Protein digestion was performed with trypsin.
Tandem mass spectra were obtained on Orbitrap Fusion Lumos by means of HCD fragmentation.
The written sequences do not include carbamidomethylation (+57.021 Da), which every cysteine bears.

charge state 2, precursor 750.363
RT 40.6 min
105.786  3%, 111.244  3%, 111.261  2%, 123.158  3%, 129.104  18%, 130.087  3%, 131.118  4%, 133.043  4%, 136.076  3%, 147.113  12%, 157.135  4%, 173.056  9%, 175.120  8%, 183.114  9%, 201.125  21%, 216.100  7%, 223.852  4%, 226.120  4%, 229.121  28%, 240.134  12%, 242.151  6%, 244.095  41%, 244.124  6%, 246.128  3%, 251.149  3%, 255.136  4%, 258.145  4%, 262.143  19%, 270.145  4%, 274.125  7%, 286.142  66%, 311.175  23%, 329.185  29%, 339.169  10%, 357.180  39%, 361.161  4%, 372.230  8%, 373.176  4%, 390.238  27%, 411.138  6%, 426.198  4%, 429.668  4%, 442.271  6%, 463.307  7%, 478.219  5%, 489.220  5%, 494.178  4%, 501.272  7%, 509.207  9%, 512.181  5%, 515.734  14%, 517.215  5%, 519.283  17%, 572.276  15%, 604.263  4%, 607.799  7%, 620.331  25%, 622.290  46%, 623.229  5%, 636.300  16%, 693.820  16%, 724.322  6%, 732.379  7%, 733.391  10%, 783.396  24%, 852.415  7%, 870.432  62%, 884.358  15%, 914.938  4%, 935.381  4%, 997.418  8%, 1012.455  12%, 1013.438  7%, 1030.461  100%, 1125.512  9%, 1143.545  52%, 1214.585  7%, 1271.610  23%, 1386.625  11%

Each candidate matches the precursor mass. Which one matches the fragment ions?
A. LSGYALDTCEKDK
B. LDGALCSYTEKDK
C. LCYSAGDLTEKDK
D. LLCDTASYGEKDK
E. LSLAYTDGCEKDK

Candidate B. Count of matched b and y ions: 8 for A, 20 for B, 8 for C, 6 for D and 7 for E.

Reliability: very strong, 99%
Ion assignments: 147.11 is y1 | 262.14 is y2 | 390.24 is y3 | 519.28 is y4 | 620.33 is y5 | 783.40 is y6 | 870.43 is y7 | 1030.46 is y8 | 515.73 is y8++ | 1143.55 is y9 | 572.28 is y9++ | 1214.59 is y10 | 607.80 is y10++ | 1271.61 is y11 | 636.30 is y11++ | 1386.63 is y12 | 693.82 is y12++ | 229.12 is b2 | 286.14 is b3 | 357.18 is b4 | 129.10 is y1-H2O | 130.09 is y1-NH3 | 372.23 is y3-H2O | 501.27 is y4-H2O | 852.42 is y7-H2O | 1012.46 is y8-H2O | 1013.44 is y8-NH3 | 339.17 is b4-H2O | 201.13 is a2 | 258.15 is a3 | 329.19 is a4 | 173.06 is internal DG | 242.15 is internal GAL | 244.10 is internal DGA | 246.13 is internal LC-CO | 274.13 is internal LC | 373.18 is internal EKD | 411.14 is internal CSY | 133.04 is immonium C(cam) | 136.08 is immonium Y